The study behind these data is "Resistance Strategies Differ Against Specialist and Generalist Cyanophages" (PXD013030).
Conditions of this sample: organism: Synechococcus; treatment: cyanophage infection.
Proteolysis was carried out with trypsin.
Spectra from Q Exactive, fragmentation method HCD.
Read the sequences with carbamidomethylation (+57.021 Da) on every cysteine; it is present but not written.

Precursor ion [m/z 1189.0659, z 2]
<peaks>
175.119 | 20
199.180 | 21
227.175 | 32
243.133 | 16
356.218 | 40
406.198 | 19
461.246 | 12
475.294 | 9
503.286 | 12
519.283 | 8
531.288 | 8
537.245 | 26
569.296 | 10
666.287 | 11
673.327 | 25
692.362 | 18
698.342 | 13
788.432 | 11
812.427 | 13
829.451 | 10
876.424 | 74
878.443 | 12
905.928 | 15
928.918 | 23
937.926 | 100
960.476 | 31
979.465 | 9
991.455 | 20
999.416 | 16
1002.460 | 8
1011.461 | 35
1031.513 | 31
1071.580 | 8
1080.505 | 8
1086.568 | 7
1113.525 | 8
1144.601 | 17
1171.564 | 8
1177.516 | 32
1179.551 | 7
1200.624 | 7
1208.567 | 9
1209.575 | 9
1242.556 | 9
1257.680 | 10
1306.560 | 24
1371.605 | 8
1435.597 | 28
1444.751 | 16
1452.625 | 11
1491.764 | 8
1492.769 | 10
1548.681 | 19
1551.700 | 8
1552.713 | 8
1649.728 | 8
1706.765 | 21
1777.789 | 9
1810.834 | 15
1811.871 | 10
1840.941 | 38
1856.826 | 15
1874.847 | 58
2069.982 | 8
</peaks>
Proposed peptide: LLEFPAGTLEEGEDPLESM(+15.99)QR (confidence 0.99)
Elemental formula: C102H161N25O38S
Bonds covered: 15 of 20
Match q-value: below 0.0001
Neutral mass: 2376.117 Da
Peaks accounted for:
<peaks>
175.119 | 20 "y_1"
199.180 | 21 "a_2"
227.175 | 32 "b_2"
243.133 | 16 "internal-LE"
356.218 | 40 "b_3"
406.198 | 19 "?"
461.246 | 12 "?"
475.294 | 9 "a_4"
503.286 | 12 "b_4"
519.283 | 8 "?"
531.288 | 8 "?"
537.245 | 26 "y_4"
569.296 | 10 "internal-PAGTLE"
666.287 | 11 "y_5"
673.327 | 25 "?"
692.362 | 18 "?"
698.342 | 13 "?"
788.432 | 11 "?"
812.427 | 13 "y_7-CH4SO"
829.451 | 10 "b_8"
876.424 | 74 "y_7"
878.443 | 12 "?"
905.928 | 15 "y_17-CH4SO++"
928.918 | 23 "y_17-H2O++"
937.926 | 100 "y_17++"
960.476 | 31 "?"
979.465 | 9 "y_18-CH4SO++"
991.455 | 20 "y_8"
999.416 | 16 "?"
1002.460 | 8 "y_18-H2O++"
1011.461 | 35 "y_18++"
1031.513 | 31 "?"
1071.580 | 8 "b_10"
1080.505 | 8 "?"
1086.568 | 7 "?"
1113.525 | 8 "y_10-CH4SO"
1144.601 | 17 "?"
1171.564 | 8 "?"
1177.516 | 32 "y_10"
1179.551 | 7 "?"
1200.624 | 7 "b_11"
1208.567 | 9 "?"
1209.575 | 9 "?"
1242.556 | 9 "y_11-CH4SO"
1257.680 | 10 "?"
1306.560 | 24 "y_11"
1371.605 | 8 "y_12-CH4SO"
1435.597 | 28 "y_12"
1444.751 | 16 "?"
1452.625 | 11 "?"
1491.764 | 8 "?"
1492.769 | 10 "?"
1548.681 | 19 "y_13"
1551.700 | 8 "?"
1552.713 | 8 "?"
1649.728 | 8 "y_14"
1706.765 | 21 "y_15"
1777.789 | 9 "y_16"
1810.834 | 15 "y_17-CH4SO"
1811.871 | 10 "?"
1840.941 | 38 "?"
1856.826 | 15 "y_17-H2O"
1874.847 | 58 "y_17"
2069.982 | 8 "?"
</peaks>